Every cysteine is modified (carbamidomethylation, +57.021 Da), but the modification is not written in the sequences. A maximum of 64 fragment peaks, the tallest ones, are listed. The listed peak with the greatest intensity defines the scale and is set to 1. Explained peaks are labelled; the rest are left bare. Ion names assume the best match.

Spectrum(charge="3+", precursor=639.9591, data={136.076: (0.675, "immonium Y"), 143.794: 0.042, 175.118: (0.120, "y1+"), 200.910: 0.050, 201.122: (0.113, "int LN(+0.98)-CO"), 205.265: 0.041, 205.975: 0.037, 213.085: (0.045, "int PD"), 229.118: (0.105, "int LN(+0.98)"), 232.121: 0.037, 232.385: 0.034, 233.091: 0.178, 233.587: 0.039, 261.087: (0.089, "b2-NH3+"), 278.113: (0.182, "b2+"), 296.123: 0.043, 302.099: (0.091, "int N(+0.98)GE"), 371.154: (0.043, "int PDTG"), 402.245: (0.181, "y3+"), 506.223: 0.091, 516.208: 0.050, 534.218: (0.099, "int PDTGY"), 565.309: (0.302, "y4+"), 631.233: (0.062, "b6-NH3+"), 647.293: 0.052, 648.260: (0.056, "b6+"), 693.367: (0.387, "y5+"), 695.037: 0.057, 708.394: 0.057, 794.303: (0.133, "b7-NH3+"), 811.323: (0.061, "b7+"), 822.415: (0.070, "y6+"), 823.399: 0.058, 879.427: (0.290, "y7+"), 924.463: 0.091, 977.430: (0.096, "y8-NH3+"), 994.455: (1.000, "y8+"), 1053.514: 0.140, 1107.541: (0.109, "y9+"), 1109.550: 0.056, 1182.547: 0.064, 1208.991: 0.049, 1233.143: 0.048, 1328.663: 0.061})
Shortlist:
  YNPDTGYLN(+0.98)GEQYNIR | 40%

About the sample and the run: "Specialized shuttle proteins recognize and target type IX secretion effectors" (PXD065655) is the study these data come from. The sample originates from Flavobacterium johnsoniae. The protein sample was treated with trypsin for digestion. The peptides were measured on Q Exactive Plus. Peaks come from MaxQuant's processed lists, in which most multiply charged fragments are given as 1+.